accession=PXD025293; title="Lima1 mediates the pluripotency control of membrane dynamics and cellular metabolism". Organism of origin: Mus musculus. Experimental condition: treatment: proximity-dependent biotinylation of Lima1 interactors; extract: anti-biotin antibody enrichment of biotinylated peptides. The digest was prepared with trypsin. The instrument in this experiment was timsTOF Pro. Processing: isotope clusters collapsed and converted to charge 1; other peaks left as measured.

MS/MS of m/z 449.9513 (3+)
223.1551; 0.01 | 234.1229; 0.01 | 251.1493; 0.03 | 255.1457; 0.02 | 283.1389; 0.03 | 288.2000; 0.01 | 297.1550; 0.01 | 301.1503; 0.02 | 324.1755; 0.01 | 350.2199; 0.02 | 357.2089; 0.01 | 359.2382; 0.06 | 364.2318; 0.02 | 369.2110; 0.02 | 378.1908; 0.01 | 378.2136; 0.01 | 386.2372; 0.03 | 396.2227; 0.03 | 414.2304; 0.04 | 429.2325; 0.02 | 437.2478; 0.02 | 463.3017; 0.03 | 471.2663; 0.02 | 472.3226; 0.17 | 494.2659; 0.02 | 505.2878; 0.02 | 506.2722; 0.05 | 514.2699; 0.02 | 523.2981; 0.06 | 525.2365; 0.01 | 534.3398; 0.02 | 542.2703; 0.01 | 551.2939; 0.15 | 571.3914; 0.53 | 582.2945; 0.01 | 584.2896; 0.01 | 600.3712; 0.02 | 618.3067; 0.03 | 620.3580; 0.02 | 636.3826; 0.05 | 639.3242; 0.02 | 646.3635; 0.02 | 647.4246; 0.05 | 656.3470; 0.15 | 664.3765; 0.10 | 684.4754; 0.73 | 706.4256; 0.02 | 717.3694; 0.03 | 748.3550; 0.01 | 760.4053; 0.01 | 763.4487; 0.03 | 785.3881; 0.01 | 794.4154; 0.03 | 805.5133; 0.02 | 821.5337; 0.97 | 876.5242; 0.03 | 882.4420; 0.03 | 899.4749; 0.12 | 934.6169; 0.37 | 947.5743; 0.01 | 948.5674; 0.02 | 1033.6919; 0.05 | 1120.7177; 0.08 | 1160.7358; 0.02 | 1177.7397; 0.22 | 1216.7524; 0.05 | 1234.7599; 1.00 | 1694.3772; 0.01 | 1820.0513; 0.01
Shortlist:
1. LGGSVLHLVLALR	0.99
Modified residues: none
Error: -5.7 ppm
Share of listed intensity explained: 79%
Protein: Ubiquitin-like protein NEDD8 (Nedd8, P29595)
Protein positions: 62-74
Termini: one end was not made by the enzyme
Residues the ladder does not order: L12-R13
Assigned peaks:
* 288.2000 = y2
* 359.2382 = y3
* 472.3226 = y4
* 571.3914 = y5
* 684.4754 = y6
* 821.5337 = y7
* 934.6169 = y8
* 1033.6919 = y9
* 1120.7177 = y10
* 1177.7397 = y11
* 1234.7599 = y12
* 414.2304 = b5
* 664.3765 = b7
* 876.5242 = b9
* 1216.7524 = y12-H2O
* 297.1550 = b4-H2O
* 396.2227 = b5-H2O
* 646.3635 = b7-H2O
* 386.2372 = a5
* 636.3826 = a7
* 223.1551 = internal-LH-CO
* 251.1493 = internal-LH
* 301.1503 = internal-GGSV
* 350.2199 = internal-VLH
* 364.2318 = internal-LHL
* 437.2478 = internal-SVLH
* 463.3017 = internal-VLHL